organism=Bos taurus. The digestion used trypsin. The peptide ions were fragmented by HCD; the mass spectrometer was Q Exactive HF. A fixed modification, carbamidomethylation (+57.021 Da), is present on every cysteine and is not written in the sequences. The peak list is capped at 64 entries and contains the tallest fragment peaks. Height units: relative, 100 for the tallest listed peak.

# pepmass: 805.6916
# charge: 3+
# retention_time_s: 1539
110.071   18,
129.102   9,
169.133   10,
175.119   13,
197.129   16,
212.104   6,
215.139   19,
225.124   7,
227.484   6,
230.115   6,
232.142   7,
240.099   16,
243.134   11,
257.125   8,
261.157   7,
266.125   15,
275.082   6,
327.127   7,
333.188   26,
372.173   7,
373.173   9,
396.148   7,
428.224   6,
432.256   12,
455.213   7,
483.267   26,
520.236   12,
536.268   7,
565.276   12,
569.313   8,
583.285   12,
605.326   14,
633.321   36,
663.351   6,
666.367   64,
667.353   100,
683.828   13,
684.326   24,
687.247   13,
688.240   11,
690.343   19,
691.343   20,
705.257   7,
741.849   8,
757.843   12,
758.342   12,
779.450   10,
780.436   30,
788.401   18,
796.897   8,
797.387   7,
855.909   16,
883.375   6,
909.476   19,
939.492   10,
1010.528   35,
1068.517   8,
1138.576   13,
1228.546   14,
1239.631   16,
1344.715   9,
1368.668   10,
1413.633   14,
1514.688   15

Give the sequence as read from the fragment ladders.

The neutral mass is 2414.053 Da for the 3+ precursor at m/z 805.6916.

The y series is read from the C-terminus and starts from water plus a proton (19.018):
y1 175.119: +156.101 = R
y2 232.142: +57.023 = G
y3 333.188: +101.046 = T
y4 432.256: +99.068 = V
y5 569.313: +137.057 = H
y6 666.367: +97.054 = P
y7 779.450: +113.083 = L/I
y8 939.492: +160.042 = C(+57.02)
y9 1068.517: +129.025 = E
y10 1228.546: +160.029 = C(+57.02)
y12 1413.633: +185.087 = a gap that may be A + N, or G + Q (this step gives no order)
y13 1514.688: +101.055 = T
From the final y ion to the full peptide (MH+): 900.37 = an open gap

b ladder as read from the N-terminus, with a proton (1.007) as the base:
b2 257.125: +256.118 = possibly Q + Q
b 705.257: +448.132 = an open gap

Between the cleavages of b 705.257 and y 1514.688, by the precursor mass: 196.12 = a gap that may be P + V (this step gives no order)

Combined: (256.118 Da)(448.132 Da)(196.12 Da)T(185.087 Da)CECLPHVTGR. These steps give only the mass of each gap. Any L could be I.

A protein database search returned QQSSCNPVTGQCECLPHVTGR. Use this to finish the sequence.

256.118: QQ, 256.117 by calculation
448.132: SSC(cam)N, 448.138 by calculation
196.12: PV, 196.121 by calculation
185.087: GQ, 185.080 by calculation
The peptide's calculated mass is 2414.053 Da.

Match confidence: 0.99
Matched peaks: 110.071 immonium H, 175.119 y1, 232.142 y2, 240.099 b2-NH3, 257.125 b2, 327.127 b3-NH3, 333.188 y3, 432.256 y4, 569.313 y5, 666.367 y6, 687.247 b6-H2O, 688.240 b6-NH3, 705.257 b6, 757.843 y13^2, 758.342 y13^2 isotope, 779.450 y7, 855.909 y15^2, 883.375 b8-H2O, 939.492 y8, 1068.517 y9, 1228.546 y10, 1413.633 y12, 1514.688 y13